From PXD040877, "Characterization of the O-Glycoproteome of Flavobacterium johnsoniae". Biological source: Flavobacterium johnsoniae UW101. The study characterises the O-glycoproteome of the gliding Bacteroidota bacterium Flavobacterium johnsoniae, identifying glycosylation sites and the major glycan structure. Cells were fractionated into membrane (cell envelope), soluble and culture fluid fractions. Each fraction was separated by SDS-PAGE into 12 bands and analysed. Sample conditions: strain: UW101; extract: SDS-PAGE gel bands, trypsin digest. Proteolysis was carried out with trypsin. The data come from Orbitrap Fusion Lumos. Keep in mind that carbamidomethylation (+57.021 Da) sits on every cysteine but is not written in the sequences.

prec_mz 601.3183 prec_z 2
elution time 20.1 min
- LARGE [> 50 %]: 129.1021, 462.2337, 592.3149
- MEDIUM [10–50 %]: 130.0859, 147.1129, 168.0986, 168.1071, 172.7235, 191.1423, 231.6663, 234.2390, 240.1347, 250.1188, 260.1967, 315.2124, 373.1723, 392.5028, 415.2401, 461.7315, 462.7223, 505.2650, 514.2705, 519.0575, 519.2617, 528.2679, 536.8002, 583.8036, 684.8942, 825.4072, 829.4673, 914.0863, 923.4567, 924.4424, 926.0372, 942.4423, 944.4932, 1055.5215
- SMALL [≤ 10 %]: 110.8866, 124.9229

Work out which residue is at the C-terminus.
K = lysine.

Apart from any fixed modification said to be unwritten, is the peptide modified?
No, there is none to report.

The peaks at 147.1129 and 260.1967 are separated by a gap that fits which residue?
gap=113.0838; residue=leucine or isoleucine (L/I); residue mass=113.0841

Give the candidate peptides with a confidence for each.
EKDFREHLK [very high]

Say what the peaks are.
129.1021 y1-H2O; 130.0859 y1-NH3; 147.1129 y1; 240.1347 b2-H2O; 260.1967 y2; 373.1723 b3; 415.2401 y6^2; 462.7223 b7-H2O^2; 519.2617 b8-H2O^2; 528.2679 b8^2; 536.8002 y8^2; 592.3149 p-H2O^2; 829.4673 y6; 942.4423 b7; 944.4932 y7; 1055.5215 b8

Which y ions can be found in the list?
y1, y2, y6, y7 and y8.

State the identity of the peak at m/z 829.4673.
The ion y6 accounts for m/z 829.4673: the last 6 residues (FREHLK), charge 1+.

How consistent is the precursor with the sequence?
The calculated m/z equals 601.3198; accordingly, the error equals -2.6 ppm.